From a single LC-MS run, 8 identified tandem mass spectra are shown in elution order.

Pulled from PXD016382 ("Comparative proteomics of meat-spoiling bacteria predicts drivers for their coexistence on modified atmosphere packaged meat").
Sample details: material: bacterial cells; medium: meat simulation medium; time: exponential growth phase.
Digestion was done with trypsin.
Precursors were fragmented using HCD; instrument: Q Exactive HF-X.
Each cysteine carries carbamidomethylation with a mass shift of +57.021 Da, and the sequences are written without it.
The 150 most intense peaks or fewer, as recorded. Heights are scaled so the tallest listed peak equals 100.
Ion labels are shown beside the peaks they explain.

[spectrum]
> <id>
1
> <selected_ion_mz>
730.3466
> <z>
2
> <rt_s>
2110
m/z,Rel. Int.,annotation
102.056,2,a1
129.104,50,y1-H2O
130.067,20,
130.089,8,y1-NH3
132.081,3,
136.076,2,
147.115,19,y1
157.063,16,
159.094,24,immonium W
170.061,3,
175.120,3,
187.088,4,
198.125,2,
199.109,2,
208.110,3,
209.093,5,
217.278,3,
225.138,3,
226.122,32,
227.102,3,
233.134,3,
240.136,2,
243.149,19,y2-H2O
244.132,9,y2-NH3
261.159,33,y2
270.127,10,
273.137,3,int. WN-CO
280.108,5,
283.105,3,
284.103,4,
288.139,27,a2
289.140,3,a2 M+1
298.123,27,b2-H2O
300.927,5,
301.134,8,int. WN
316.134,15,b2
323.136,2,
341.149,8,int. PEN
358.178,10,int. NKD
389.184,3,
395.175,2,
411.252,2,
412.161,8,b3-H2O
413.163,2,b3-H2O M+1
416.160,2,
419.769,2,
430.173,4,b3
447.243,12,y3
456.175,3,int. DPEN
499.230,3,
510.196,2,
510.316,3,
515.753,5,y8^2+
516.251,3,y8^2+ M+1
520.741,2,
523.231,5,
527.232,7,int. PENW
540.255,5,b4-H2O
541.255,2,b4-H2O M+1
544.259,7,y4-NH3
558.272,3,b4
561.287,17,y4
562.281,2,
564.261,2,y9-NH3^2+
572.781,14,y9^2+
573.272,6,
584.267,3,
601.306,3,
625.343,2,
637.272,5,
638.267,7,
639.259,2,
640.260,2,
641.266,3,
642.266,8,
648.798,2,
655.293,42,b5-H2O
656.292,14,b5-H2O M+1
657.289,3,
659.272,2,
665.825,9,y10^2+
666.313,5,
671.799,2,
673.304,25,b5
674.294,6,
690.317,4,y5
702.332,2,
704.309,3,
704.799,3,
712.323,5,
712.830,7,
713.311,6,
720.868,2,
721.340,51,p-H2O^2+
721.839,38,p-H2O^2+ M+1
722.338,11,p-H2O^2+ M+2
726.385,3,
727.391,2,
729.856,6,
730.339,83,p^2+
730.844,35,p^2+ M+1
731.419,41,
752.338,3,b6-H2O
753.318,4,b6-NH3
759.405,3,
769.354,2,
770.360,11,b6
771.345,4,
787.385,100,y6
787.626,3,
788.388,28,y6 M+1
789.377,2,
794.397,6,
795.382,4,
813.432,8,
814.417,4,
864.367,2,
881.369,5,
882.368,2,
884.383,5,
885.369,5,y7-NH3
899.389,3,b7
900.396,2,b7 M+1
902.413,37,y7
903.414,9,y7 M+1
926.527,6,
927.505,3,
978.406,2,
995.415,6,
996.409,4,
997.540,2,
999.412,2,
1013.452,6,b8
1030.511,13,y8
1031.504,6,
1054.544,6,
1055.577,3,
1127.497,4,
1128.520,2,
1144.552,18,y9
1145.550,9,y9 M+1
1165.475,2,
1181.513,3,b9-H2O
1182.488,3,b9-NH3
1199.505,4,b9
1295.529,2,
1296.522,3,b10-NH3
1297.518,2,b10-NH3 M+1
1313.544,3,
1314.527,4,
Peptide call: EWNKDPENWNK - 0.99
Mods: none
Source protein: Orotate phosphoribosyltransferase (pyrE, A0A1D2LXV8)
Residues: 199-209

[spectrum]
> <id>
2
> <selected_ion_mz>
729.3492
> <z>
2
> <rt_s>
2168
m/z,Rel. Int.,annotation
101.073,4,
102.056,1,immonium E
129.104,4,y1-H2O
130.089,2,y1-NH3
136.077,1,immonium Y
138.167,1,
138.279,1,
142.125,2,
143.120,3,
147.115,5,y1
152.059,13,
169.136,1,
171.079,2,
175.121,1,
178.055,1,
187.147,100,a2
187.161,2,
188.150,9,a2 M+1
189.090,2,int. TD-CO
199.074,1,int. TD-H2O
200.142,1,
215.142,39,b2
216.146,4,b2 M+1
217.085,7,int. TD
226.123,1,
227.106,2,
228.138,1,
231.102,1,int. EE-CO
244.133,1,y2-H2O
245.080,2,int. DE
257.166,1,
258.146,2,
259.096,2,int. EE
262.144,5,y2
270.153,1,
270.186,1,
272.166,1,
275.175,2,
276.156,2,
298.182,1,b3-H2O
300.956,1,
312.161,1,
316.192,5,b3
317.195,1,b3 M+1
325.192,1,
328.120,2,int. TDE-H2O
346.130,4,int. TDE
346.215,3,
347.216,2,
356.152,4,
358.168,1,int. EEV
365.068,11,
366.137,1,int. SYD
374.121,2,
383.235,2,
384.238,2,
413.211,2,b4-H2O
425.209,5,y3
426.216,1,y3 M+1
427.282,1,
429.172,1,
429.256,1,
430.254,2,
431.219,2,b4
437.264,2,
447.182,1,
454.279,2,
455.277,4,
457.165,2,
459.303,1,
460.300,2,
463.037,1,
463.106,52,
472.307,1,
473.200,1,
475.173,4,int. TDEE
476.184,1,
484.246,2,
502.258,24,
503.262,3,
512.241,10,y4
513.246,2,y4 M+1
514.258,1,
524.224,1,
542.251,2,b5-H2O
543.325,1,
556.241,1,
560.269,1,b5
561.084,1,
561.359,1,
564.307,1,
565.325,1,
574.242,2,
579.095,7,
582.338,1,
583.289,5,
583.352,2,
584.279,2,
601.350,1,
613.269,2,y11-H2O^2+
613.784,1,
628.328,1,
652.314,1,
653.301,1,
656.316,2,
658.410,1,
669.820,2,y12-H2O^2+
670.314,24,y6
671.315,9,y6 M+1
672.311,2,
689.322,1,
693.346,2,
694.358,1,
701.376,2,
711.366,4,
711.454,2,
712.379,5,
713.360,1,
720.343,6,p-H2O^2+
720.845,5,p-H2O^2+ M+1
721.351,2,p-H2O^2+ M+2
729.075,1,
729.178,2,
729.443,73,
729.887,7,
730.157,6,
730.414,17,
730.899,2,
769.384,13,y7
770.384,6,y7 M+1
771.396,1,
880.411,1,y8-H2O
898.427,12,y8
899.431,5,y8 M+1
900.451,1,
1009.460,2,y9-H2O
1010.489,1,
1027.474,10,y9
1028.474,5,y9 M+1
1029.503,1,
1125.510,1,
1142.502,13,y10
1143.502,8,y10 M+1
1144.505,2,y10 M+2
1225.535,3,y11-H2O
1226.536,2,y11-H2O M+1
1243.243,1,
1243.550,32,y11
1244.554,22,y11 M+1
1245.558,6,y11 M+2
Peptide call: TLTDEEVSASYDK - 0.99
Mods: none
Source protein: Phenylalanine--tRNA ligase beta subunit (pheT, A0A1D2L887)
Residues: 777-789

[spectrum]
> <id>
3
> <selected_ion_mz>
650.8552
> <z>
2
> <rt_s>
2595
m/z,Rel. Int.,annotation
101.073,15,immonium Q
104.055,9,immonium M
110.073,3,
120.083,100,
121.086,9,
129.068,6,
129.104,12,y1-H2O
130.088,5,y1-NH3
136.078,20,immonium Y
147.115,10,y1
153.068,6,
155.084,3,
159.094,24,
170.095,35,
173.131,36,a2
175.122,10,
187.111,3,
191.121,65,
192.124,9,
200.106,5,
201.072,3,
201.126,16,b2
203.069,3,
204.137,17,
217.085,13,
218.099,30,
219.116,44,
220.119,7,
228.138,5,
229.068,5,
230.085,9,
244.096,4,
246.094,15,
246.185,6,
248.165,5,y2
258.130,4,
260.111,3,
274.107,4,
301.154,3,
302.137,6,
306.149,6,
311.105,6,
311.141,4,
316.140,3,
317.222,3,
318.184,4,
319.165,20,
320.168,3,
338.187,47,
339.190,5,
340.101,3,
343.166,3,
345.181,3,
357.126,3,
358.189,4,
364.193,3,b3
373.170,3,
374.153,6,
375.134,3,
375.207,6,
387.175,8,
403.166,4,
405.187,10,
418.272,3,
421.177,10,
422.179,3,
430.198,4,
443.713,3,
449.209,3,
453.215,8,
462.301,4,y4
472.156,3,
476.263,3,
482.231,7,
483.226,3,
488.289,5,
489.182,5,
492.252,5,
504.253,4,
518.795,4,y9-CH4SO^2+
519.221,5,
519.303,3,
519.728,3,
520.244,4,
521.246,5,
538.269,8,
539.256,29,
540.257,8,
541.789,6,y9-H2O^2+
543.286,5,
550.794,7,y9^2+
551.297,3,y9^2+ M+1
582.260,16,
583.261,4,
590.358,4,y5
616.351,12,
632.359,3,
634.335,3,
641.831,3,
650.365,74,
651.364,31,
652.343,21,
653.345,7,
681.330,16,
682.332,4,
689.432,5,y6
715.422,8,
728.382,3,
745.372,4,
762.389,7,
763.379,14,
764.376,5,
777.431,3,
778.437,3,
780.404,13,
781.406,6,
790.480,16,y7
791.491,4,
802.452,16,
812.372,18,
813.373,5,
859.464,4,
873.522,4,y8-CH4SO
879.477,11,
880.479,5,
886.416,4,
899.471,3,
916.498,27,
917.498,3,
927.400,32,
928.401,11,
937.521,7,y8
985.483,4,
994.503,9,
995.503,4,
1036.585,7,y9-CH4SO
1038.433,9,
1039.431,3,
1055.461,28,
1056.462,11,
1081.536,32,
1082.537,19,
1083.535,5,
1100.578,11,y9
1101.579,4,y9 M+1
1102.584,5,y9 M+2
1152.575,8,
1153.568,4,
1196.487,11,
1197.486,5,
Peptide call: TVYM(+15.99)TVQTLTK - 0.90
Mods: oxidation on M4
Source protein: Lipid II isoglutaminyl synthase (glutamine-hydrolyzing) subunit MurT (murT, A0A1D2LSK5)
Residues: 14-24
Probable second peptide in the scan: NMQDMVEDYR (2+), giving y1 = 175.122; b2 = 246.094; y2 = 338.187; b3 = 374.153; y3 = 453.215; b4 = 489.182; y4 = 582.260; y5 = 681.330; y6 = 812.372; y7 = 927.400; y8 = 1055.461

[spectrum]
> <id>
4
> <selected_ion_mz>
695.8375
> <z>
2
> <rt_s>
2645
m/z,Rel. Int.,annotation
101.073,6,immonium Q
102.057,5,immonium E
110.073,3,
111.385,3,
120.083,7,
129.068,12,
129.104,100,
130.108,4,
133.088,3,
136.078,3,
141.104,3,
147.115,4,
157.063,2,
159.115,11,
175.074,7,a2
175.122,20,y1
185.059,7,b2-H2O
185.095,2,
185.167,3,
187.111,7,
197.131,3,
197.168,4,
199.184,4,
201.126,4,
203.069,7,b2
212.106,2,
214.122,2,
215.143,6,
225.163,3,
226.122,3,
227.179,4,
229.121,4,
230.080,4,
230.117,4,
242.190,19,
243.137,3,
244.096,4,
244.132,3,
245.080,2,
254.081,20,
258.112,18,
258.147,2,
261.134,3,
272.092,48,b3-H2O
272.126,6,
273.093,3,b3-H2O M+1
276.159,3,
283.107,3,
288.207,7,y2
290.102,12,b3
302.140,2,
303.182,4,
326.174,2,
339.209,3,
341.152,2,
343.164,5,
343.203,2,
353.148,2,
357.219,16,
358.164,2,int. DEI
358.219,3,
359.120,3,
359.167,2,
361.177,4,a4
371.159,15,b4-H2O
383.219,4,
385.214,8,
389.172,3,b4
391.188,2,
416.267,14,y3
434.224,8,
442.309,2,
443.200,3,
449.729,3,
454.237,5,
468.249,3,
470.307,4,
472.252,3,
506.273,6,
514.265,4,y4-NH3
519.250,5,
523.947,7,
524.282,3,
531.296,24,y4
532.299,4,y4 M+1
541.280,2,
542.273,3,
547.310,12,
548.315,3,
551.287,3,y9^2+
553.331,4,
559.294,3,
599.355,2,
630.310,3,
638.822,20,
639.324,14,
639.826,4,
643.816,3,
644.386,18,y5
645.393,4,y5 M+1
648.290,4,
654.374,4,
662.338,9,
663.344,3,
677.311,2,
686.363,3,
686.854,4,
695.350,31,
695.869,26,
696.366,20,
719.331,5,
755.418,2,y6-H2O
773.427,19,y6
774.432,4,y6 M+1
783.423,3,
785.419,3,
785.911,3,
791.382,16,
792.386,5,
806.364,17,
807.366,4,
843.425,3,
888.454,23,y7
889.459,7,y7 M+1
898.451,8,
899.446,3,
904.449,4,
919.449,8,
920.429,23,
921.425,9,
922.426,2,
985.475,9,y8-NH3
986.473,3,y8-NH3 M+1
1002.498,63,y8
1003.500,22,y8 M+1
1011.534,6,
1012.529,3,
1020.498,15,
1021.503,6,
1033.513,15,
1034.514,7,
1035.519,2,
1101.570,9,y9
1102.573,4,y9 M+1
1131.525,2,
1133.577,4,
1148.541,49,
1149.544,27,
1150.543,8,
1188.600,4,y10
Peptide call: DSSVNDEIDQLR - 0.99
Mods: none
Source protein: UvrABC system protein B (uvrB, A0A1D2LJC5)
Residues: 113-124
Probable second peptide in the scan: LKDLEEDIMQR (2+), giving b2 = 242.190; y2 = 303.182; b3 = 357.219; y3 = 434.224; b4 = 470.307; y4 = 547.310; y5 = 662.338; y6 = 791.382; b7 = 843.425; y7 = 920.429; y8 = 1033.513; y9 = 1148.541

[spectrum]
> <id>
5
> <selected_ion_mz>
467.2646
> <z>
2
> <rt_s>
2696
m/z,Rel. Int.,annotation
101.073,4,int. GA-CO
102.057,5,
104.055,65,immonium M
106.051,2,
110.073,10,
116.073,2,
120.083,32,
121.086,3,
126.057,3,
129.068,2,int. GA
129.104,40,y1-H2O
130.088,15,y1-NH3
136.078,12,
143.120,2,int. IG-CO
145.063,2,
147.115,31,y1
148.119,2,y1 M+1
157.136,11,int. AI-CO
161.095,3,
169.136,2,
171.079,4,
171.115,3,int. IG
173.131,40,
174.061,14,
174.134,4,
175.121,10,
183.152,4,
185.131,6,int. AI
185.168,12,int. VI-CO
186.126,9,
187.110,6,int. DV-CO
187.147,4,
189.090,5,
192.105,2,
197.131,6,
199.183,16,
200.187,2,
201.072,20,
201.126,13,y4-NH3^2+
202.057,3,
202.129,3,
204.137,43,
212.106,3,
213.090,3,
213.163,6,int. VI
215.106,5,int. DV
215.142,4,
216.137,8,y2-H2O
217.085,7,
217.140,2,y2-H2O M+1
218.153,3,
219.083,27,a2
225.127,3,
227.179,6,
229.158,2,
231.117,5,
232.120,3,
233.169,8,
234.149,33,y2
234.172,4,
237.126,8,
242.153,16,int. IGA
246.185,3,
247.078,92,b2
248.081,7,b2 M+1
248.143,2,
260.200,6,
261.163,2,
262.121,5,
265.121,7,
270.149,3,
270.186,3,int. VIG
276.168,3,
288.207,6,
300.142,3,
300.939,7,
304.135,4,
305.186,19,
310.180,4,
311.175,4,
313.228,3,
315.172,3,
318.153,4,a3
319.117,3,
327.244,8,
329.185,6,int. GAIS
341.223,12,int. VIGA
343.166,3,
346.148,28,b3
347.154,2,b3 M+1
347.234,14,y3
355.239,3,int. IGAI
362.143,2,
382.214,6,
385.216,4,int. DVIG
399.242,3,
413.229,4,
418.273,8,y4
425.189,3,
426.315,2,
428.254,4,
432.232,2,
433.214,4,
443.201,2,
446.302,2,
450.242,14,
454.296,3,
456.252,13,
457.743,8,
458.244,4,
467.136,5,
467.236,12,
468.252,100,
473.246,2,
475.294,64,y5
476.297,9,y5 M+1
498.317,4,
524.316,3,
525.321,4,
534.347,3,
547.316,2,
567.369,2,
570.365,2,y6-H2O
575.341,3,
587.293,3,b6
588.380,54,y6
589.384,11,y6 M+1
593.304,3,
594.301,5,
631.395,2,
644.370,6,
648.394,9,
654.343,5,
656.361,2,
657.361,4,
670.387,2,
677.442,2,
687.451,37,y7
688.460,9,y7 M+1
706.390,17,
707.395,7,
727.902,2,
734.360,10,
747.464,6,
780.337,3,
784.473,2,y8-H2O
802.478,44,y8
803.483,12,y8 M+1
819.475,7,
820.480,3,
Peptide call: MDVIGAISK - 0.99
Mods: none

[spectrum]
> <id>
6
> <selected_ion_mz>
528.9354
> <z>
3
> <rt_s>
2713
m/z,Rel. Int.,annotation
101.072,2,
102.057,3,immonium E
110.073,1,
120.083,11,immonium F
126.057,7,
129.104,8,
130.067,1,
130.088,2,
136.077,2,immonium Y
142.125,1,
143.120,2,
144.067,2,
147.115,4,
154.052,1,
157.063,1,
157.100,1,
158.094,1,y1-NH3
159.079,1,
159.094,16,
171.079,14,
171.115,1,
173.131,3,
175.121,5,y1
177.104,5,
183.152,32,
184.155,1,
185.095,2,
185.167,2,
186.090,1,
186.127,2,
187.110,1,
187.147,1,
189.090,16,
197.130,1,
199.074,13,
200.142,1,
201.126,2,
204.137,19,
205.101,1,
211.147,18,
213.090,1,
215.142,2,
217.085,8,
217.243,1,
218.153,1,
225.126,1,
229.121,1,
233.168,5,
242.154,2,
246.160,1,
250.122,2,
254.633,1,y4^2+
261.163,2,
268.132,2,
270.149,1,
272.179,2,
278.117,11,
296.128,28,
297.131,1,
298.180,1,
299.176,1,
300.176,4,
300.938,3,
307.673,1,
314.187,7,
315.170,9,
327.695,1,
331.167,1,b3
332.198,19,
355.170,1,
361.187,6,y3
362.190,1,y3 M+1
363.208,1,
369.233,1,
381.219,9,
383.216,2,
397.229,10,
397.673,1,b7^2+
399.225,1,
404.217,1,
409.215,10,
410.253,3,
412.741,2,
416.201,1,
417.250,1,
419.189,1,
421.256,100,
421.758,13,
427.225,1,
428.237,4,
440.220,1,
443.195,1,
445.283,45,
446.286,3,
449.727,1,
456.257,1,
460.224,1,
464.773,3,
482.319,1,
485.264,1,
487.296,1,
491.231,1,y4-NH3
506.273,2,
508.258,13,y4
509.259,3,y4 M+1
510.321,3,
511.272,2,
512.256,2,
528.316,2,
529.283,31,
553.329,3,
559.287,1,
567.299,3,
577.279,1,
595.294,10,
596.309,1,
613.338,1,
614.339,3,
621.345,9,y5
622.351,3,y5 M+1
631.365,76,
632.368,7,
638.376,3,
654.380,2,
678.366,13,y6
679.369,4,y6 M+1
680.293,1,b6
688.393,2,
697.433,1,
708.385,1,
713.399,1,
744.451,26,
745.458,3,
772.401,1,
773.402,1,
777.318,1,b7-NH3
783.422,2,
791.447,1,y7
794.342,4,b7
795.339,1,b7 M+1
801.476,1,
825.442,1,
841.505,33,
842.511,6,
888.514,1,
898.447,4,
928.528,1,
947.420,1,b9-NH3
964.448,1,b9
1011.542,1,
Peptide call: SDKYGENLGLFGER - 0.90
Mods: none
Source protein: NADH:flavin oxidoreductase/NADH oxidase (yqjM, A0A1D2KKF0)
Residues: 183-196
Probable second peptide in the scan: ESPLWLQGK (2+), giving y1 = 147.115; y2 = 204.137; b2 = 217.085; y3 = 332.198; b4 = 427.225; y4 = 445.283; y5 = 631.365; y6 = 744.451; y7 = 841.505

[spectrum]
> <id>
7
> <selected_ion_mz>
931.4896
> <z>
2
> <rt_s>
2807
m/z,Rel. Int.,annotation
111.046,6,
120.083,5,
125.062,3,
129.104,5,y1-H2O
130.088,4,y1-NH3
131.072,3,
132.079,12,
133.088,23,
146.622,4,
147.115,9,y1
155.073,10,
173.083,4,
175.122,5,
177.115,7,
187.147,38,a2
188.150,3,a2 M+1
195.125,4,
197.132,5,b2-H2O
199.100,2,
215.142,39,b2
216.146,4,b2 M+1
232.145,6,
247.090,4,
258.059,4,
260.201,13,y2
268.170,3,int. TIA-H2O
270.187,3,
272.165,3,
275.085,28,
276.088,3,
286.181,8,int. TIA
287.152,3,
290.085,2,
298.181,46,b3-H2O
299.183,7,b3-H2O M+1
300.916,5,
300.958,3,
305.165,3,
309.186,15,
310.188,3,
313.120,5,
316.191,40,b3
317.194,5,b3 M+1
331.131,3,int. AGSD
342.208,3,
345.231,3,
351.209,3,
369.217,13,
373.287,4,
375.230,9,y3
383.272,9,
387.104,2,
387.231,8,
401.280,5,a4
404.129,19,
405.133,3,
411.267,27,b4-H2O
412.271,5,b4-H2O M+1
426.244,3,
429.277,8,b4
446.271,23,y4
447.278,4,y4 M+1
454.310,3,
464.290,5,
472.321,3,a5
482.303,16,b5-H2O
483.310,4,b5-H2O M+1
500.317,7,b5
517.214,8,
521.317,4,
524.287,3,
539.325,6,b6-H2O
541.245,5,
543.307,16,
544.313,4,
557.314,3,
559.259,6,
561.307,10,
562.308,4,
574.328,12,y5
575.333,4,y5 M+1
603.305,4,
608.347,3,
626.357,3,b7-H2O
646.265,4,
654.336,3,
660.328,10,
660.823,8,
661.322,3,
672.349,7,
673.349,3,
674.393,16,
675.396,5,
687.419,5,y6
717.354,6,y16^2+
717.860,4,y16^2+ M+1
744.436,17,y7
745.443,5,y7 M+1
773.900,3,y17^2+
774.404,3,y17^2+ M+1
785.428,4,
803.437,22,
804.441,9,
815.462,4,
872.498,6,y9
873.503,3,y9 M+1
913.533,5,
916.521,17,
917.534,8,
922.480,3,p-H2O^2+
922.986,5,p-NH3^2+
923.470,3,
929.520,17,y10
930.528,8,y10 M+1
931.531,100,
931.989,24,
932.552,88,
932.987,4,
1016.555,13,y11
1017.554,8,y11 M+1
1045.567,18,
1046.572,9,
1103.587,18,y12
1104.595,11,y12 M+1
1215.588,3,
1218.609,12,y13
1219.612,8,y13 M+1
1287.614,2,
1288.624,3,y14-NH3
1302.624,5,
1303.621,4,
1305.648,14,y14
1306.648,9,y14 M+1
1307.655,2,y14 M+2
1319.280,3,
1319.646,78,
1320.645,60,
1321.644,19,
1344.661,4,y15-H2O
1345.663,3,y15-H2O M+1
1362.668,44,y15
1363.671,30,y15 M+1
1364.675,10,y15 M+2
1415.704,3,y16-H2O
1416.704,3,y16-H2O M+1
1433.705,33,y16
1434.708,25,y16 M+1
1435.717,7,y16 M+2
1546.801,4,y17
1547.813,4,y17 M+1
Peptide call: TLTIAGSDSSGGAGLQADLK - 0.99
Mods: none

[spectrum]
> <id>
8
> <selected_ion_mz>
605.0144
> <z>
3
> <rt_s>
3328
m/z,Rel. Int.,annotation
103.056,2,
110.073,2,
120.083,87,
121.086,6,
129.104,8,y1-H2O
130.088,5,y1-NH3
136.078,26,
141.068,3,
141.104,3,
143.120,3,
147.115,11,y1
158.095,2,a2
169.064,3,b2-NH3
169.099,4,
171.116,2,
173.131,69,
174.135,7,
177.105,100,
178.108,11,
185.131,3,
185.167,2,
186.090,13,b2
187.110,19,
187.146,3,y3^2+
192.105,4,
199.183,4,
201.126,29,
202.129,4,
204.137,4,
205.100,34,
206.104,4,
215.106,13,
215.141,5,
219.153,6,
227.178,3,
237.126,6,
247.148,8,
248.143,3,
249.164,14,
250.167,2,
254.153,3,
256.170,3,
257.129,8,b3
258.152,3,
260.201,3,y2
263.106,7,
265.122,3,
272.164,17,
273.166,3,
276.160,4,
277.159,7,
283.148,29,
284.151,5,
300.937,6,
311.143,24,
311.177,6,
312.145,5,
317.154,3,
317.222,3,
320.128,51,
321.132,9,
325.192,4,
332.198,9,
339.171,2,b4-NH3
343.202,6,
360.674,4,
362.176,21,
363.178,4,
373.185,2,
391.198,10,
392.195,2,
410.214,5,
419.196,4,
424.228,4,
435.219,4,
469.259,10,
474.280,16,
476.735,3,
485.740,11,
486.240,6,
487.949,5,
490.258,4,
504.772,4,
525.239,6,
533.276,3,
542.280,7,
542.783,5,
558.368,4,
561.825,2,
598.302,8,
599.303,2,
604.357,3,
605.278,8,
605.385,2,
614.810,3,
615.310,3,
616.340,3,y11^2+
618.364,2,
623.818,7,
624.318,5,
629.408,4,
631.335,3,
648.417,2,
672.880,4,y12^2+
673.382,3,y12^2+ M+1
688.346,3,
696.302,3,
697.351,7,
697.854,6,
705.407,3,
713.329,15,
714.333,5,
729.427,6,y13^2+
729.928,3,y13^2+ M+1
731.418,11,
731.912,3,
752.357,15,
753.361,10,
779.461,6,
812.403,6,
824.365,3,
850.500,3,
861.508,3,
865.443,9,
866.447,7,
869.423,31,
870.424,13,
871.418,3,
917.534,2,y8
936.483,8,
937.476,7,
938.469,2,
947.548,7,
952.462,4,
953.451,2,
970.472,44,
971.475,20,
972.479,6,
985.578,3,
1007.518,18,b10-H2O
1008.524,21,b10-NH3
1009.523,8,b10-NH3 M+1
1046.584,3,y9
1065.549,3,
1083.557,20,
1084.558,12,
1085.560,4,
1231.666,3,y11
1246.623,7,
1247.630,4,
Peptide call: ANAVILNAEETADKIIK - 0.90
Mods: none
Source protein: Endonuclease MutS2 (mutSB, A0A1D2L830)
Residues: 576-592
Probable second peptide in the scan: GFDVFYLTGVDEHGQK (3+), giving b2 = 205.100; b3 = 320.128; y3 = 332.198; b4 = 419.196; y4 = 469.259; y5 = 598.302; y6 = 713.329; y7 = 812.403; y8 = 869.423; y9 = 970.472; y10 = 1083.557; y11 = 1246.623